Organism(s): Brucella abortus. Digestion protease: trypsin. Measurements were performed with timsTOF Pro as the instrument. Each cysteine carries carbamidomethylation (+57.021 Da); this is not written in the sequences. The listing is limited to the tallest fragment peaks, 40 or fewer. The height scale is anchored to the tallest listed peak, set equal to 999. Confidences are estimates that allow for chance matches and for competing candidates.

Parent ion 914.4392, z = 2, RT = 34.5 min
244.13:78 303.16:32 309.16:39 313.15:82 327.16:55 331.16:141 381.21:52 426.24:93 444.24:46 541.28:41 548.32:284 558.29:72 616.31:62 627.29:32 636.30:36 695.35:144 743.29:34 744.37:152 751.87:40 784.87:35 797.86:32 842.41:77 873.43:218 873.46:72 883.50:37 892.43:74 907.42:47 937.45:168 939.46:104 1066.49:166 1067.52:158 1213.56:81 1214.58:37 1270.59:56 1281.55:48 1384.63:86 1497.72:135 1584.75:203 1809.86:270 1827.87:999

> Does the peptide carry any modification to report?
Yes. Modification list: oxidation on M13.

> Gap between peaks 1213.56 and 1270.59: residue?
The spacing of 57.03 matches glycine (G), whose residue mass is 57.02.

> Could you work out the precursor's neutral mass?
First m/z − 1.00728, then × 2: 1826.864 Da.

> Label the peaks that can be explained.
548.32 y(4), 695.35 y(5), 937.45 y(8), 1066.49 y(9), 1213.56 y(10), 1270.59 y(11), 1384.63 y(12), 1497.72 y(13), 1584.75 y(14), 842.41 y(15)^2, 244.13 b(3), 331.16 b(4), 444.24 b(5), 558.29 b(6), 627.29 y(11)-NH3^2, 313.15 b(4)-H2O, 426.24 b(5)-H2O, 744.37 b(8)-H2O, 1827.87 precursor

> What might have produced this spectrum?
1. SGVSINGFEGGQM(ox)PIYR (99%)

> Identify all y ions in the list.
y4, y5, y8, y9, y10, y11, y12, y13, y14 and y15.

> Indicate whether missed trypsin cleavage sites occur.
No, none.

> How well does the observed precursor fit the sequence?
The m/z calculates to 914.4383, so the error is +0.9 ppm.